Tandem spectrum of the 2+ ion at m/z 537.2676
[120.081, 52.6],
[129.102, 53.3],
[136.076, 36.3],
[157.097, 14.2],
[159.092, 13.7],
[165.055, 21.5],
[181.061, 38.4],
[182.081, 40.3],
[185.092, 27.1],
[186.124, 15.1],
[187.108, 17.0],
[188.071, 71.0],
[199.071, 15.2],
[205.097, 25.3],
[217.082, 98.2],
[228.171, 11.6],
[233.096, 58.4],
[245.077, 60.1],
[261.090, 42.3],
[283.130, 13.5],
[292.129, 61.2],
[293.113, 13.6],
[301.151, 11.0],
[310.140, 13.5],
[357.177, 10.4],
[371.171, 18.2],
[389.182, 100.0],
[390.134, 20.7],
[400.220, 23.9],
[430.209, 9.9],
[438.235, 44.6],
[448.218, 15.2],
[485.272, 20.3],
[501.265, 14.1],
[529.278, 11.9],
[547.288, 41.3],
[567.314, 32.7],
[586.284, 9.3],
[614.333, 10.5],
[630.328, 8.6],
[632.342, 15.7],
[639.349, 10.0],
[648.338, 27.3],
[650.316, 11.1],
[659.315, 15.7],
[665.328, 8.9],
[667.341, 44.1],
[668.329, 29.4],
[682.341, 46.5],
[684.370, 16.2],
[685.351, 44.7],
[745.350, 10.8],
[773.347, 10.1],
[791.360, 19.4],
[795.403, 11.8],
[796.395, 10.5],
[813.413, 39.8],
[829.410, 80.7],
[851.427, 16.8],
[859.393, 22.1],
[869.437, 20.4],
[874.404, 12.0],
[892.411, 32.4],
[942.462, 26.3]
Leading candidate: EAKQEVPSW 99%
Modifications: none
Molecular formula: C48H72N12O16
Monoisotopic mass: 1072.5189 Da
Error: +1.6 ppm
Explained intensity: 24%
Measured neutral mass: 1072.521 Da
Fragment ions: y1 at 205.10; y2 at 292.13; y3 at 389.18; y6 at 745.35; b5 at 586.28; b6 at 685.35; b8 at 869.44; y3-H2O at 371.17; b6-H2O at 667.34; b6-NH3 at 668.33; b8-H2O at 851.43; int(QEV) at 357.18; int(KQEV) at 485.27; immonium W at 159.09
Apparently also in the isolation window: DEFDGKVTY, charge 2, m/z 537.24; its peaks: y1 at 182.08; b2 at 245.08; y2 at 283.13; y5 at 567.31; y6 at 682.34; b7 at 791.36; y7 at 829.41; b8 at 892.41

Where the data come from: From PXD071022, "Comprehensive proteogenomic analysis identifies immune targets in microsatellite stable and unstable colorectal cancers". Species sampled: Homo sapiens. Sample details: material: primary tumor tissue (large intestine); clinical group: colorectal adenocarcinoma; extract: HLA class I peptides (W6/32 immunoprecipitation). Digestion enzyme: none used. Measured on Orbitrap Ascend.